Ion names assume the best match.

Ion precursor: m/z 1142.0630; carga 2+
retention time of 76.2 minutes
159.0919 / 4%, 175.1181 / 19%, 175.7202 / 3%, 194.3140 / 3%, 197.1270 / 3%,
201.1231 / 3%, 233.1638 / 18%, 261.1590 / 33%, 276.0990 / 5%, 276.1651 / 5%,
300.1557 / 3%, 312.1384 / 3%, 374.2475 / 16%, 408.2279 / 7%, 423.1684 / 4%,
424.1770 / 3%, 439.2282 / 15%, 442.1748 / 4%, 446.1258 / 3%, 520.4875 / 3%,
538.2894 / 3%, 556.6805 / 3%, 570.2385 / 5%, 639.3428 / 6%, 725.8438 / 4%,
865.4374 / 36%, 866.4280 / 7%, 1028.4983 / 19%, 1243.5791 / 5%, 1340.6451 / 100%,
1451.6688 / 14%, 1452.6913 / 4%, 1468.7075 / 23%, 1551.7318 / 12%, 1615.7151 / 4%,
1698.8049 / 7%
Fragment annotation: 175.1181 = y_1 +R; 276.1651 = y_2 +T; 439.2282 = y_3 +Y; 538.2894 = y_4 +V; 639.3428 = y_5 +T; 865.4374 = y_7 +PE; 1028.4983 = y_8 +Y; 1243.5791 = y_10 +SQ; 1340.6451 = y_11 +P; 1468.7075 = y_12 +Q; 261.1590 = b_2 +FL; 1451.6688 = y_12-NH3; 725.8438 = y_12-H2O 2+; 1551.7318 = y_13-CH4SO; 1698.8049 = y_14-CH4SO; 233.1638 = a_2; 201.1231 = internal TV; 276.0990 = internal M[Oxidation]Q; 408.2279 = internal LFF; 423.1684 = internal FM[Oxidation]Q; 442.1748 = internal FFM[Oxidation]; 570.2385 = internal FFM[Oxidation]Q
Top candidate: FLLFFM[Oxidation]QPSQYPETVYTR - confident
Calculated mass: 2282.1082 Da
Explained intensity: 85%
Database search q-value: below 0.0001
Source protein: Solute carrier protein 4 family (ptSLC4-1, L8B0B5)
Protein's organism: Phaeodactylum tricornutum
Neutral mass: 2282.111 Da

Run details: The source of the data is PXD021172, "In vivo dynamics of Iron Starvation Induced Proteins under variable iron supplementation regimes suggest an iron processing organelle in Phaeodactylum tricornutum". Organism of origin: Phaeodactylum tricornutum. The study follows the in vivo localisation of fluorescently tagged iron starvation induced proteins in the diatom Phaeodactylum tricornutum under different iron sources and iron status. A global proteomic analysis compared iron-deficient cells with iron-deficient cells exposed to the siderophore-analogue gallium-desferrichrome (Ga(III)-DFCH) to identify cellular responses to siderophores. Experimental condition: material: cells. Protease used: trypsin. The data come from Q Exactive Plus.